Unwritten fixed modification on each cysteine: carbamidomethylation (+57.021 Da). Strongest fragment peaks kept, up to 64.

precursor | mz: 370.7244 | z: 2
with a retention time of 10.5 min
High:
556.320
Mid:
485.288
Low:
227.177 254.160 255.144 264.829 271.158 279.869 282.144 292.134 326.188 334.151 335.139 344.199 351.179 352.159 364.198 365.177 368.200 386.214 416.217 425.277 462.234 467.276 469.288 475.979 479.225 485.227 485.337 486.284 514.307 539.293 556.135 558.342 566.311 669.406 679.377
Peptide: ALAVNPR (99%)
Molecular formula: C32H57N11O9
Bond coverage: 4 of 6
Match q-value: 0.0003
Fragment ions: 386.214 -> y3, 485.288 -> y4, 556.320 -> y5, 669.406 -> y6, 254.160 -> y2-H2O, 255.144 -> y2-NH3, 467.276 -> y4-H2O, 539.293 -> y5-NH3

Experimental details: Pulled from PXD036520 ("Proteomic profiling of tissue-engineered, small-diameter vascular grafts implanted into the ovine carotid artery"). The sample under study is from Ovis aries. The digest was prepared with trypsin. Data acquired on timsTOF Pro.